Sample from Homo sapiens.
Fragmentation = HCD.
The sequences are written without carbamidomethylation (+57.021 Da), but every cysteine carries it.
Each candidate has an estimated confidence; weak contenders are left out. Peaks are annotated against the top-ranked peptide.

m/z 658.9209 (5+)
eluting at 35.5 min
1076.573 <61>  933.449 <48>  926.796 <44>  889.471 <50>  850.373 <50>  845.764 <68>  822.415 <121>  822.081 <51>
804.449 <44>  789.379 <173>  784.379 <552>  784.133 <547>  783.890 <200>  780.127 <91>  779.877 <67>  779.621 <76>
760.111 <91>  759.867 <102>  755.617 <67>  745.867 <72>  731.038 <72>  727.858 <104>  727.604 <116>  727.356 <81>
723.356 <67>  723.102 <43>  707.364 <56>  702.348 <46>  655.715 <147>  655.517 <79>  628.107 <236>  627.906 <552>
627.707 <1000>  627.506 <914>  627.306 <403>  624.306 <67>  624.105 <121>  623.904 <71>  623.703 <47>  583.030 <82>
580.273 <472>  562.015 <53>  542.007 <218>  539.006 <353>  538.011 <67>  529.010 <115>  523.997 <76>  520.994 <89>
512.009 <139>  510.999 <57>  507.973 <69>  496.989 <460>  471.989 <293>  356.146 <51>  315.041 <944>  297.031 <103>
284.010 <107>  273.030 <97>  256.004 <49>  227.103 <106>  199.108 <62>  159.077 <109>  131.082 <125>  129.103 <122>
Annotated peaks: 889.471 (y8), 702.348 (y13++), 745.867 (y14++), 789.379 (y15++), 707.364 (y21+++), 731.038 (y22+++), 822.081 (y24+++), 845.764 (y25+++), 627.306 (y30^5), 159.077 (b2), 131.082 (a2), 655.517 (parent-NH3^5), 627.506 (y30^5 iso1), 627.707 (y30^5 iso2), 627.906 (y30^5 iso3), 655.715 (parent-NH3^5 iso1), 822.415 (y24+++ iso1)
Suggested sequence: GTPEENQASWAKSAGAKSSGGREDLESSGLQR
Certainty: strong
Precursor mass error: +3.7 ppm | Bonds covered: 9 of 31 | Protein: Jupiter microtubule associated homolog 1 (JPT1, Q9UK76) | Location: 53-84 | Residues the ladder does not order: G1-T2, P3-Q7, S9-W10, K12-K17, G20-D24, L25-R32